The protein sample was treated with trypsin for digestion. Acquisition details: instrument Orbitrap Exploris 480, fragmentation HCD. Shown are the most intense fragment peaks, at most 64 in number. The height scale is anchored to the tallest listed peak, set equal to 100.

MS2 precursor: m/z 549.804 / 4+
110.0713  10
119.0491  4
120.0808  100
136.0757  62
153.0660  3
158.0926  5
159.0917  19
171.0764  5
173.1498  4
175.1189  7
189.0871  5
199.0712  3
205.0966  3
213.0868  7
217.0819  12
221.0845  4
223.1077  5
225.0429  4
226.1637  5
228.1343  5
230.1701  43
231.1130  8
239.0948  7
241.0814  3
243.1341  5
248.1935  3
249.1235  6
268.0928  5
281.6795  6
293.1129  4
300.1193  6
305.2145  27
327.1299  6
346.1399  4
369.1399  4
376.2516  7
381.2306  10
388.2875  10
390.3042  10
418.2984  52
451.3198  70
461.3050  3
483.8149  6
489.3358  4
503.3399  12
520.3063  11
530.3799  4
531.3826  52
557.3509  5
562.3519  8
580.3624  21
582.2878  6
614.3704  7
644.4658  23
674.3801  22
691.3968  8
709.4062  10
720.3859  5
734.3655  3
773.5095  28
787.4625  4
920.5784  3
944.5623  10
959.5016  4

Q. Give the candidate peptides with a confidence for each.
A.
  (tmtpro)-LLLEFTDTSYEEK(tmtpro), probability 99%

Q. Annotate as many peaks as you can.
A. [(451.32, "y1"), (226.16, "y1(2+)"), (580.36, "y2"), (709.41, "y3"), (959.50, "y5"), (418.30, "b1"), (531.38, "b2"), (644.47, "b3"), (773.51, "b4"), (920.58, "b5"), (562.35, "y2-H2O"), (281.68, "y2-H2O(2+)"), (691.40, "y3-H2O"), (390.30, "a1"), (171.08, "internal TS-H2O"), (189.09, "internal TS"), (199.07, "internal TD-H2O"), (217.08, "internal TD"), (231.11, "internal FT-H2O"), (243.13, "internal LE"), (249.12, "internal FT"), (293.11, "internal YE"), (120.08, "F immonium"), (136.08, "Y immonium"), (305.21, "intact tag")]

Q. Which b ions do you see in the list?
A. b1, b2, b3, b4 and b5.

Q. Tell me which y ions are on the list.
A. y1, y2, y3 and y5.

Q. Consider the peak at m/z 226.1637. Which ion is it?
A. At m/z 226.1637 the ion is y1(2+), which denotes the last residue (K), charge 2+.